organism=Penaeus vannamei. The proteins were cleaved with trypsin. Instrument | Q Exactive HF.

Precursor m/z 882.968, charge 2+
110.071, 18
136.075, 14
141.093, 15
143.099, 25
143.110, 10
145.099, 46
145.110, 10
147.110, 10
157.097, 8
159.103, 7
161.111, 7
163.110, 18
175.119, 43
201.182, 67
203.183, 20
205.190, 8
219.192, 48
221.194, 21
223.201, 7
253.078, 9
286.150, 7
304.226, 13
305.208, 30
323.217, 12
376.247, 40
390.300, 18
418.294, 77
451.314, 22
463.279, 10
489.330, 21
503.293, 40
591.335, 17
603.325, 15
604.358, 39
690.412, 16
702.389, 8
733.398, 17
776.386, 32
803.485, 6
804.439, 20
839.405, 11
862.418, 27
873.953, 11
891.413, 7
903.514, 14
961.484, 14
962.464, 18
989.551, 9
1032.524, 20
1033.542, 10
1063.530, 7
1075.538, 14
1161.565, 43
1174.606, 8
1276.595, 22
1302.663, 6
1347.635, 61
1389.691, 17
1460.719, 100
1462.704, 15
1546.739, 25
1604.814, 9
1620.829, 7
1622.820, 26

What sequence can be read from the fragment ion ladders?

The precursor appears at m/z 882.968 with charge 2+; its neutral mass is 1763.921 Da.

y ladder, starting at 19.018 for water plus a proton, read from the C-terminus:
y1 175.119: +156.101 = R
y ion 603.325: +428.206 = an unread stretch
y ion 702.389: +99.064 = V
y ion 862.418: +160.029 = C(+57.02)
y ion 961.484: +99.066 = V
y ion 1032.524: +71.040 = A
y ion 1161.565: +129.041 = E
y ion 1276.595: +115.030 = D
y ion 1347.635: +71.040 = A
What remains between the final y ion and the whole peptide (MH+)? 417.29 = L/I with the terminal +304.21

b series read N-terminus first; origin at a proton (1.007):
b1 418.294: +417.287 = L/I with the terminal +304.21
b2 489.330: +71.036 = A
b3 604.358: +115.028 = D
b4 733.398: +129.040 = E
b5 804.439: +71.041 = A
b6 903.514: +99.075 = V
b7 1063.530: +160.016 = C(+57.02)

That gives (+304.21)-LADEAVC(+57.02)V(428.206 Da)R; these steps do not settle the rest. L stands for leucine or isoleucine, which have the same mass.

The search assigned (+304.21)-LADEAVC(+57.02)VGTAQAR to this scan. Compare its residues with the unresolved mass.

428.206 Da is GTAQA, whose residues add up to 428.202.
Whole peptide: calculated 1763.914 Da, measured 1763.921.

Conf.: 0.99
Ions assigned: 175.119 y1 | 603.325 y6 | 702.389 y7 | 862.418 y8 | 961.484 y9 | 1032.524 y10 | 1161.565 y11 | 1276.595 y12 | 1347.635 y13 | 418.294 b1 | 489.330 b2 | 604.358 b3 | 733.398 b4 | 804.439 b5 | 903.514 b6 | 1063.530 b7 | 1302.663 b10-18 | 390.300 a1 | 873.953 precursor-18^2